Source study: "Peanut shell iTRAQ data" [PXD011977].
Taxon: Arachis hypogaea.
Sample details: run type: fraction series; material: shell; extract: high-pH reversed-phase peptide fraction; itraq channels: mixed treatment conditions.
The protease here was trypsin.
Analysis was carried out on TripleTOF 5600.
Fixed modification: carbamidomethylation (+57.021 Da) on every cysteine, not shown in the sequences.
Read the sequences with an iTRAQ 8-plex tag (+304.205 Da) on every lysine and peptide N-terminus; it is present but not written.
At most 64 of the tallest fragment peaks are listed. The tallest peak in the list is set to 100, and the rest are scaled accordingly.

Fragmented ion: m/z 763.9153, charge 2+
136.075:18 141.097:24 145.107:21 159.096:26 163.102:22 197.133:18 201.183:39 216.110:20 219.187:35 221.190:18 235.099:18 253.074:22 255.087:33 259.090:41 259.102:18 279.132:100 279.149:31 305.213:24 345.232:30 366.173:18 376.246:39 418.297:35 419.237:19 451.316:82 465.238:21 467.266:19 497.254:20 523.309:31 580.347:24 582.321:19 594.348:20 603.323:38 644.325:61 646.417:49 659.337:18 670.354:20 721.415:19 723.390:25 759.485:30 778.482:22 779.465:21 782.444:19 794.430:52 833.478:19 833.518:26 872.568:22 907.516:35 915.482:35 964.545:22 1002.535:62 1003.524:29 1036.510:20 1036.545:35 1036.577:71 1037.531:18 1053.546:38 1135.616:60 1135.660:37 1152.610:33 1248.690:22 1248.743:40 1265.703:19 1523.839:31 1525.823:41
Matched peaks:
y2 279.132
b1 376.246
b2 523.309
b3 594.348
b4 723.390
b5 794.430
b6 907.516
b7 1036.545
b8 1135.616
b9 1248.690
y8-H2O 915.482
immonium Y 136.075
Peptide call: AFAEALEVIPY (99%)
Precursor mass error: -11.4 ppm; Cleavages seen: 9 of 10; Observed mass: 1525.816 Da; Residues the ladder does not order: P10-Y11